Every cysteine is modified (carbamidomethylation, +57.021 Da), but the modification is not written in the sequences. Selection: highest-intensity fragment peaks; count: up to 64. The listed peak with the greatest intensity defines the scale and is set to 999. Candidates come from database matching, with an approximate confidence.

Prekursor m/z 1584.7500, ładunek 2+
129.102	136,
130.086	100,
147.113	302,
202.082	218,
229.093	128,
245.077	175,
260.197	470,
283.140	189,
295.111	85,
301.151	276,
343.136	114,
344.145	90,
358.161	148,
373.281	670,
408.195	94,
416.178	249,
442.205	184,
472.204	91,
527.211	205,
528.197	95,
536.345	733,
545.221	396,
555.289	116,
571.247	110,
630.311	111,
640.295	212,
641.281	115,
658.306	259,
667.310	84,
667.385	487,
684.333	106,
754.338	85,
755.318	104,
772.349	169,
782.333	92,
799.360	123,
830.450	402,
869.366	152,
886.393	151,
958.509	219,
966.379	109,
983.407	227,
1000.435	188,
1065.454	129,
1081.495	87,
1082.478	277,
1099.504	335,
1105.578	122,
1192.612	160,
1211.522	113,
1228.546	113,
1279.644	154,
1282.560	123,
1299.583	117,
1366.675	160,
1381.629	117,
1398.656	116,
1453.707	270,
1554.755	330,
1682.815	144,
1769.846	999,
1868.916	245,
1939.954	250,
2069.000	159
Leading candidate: NSVDELNNNVEAVSQTSSSSFQYMYLLK picked at isotope +1, 90%
Modifications: none; Elemental formula: C136H211N35O50S; Protein match: Fibrinogen beta chain (FGB, P02675)
Peaks accounted for: 147.113 is y1; 260.197 is y2; 373.281 is y3; 536.345 is y4; 667.385 is y5; 830.450 is y6; 958.509 is y7; 1105.578 is y8; 1192.612 is y9; 1279.644 is y10; 1366.675 is y11; 1453.707 is y12; 1554.755 is y13; 1682.815 is y14; 1769.846 is y15; 1868.916 is y16; 1939.954 is y17; 2069.000 is y18; 202.082 is b2; 301.151 is b3; 416.178 is b4; 545.221 is b5; 658.306 is b6; 772.349 is b7; 886.393 is b8; 1000.435 is b9; 1099.504 is b10; 1228.546 is b11; 1299.583 is b12; 1398.656 is b13; 129.102 is y1-H2O; 130.086 is y1-NH3; 283.140 is b3-H2O; 527.211 is b5-H2O; 528.197 is b5-NH3; 640.295 is b6-H2O; 641.281 is b6-NH3; 754.338 is b7-H2O; 755.318 is b7-NH3; 869.366 is b8-NH3; 983.407 is b9-NH3; 1081.495 is b10-H2O; 1082.478 is b10-NH3; 1211.522 is b11-NH3; 1282.560 is b12-NH3; 1381.629 is b13-NH3; 630.311 is a6; 229.093 is internal-NN; 245.077 is internal-DE; 295.111 is internal-YM; 343.136 is internal-NNN; 344.145 is internal-VDE; 358.161 is internal-DEL; 408.195 is internal-MYL; 442.205 is internal-NNNV; 472.204 is internal-DELN

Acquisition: Organism of origin: Homo sapiens. Proteins were digested with trypsin. Precursors were fragmented using HCD.